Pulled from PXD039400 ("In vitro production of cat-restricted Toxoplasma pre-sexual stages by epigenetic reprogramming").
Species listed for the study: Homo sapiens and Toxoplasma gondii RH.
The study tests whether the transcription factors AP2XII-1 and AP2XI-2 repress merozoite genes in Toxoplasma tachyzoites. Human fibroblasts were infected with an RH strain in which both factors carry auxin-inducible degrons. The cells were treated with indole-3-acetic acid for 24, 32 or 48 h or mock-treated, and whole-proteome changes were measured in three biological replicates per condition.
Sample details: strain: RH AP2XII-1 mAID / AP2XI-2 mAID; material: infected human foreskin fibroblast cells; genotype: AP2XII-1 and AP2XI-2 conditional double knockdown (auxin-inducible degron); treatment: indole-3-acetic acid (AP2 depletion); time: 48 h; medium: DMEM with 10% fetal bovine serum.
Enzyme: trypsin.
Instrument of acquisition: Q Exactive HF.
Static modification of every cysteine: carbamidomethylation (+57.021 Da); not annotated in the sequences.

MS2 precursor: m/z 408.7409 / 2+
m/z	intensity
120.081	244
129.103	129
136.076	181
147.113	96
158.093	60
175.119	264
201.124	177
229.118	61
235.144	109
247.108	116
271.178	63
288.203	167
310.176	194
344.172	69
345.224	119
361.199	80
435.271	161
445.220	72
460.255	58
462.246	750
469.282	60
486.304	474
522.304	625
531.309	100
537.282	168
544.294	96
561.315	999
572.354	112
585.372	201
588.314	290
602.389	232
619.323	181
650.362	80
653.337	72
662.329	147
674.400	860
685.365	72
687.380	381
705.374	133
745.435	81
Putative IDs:
  AALVTWR | 99%
PTMs: none | Molecular formula: C38H61N11O9 | Monoisotopic mass: 815.4654 Da | Mass error: +2.3 ppm | Bond coverage: 6 of 6 | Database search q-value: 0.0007 | Measured neutral mass: 815.467 Da
Fragment annotation:
158.093 → y1-NH3
175.119 → y1
344.172 → y2-NH3
361.199 → y2
445.220 → y3-NH3
462.246 → y3
561.315 → y4
674.400 → y5
745.435 → y6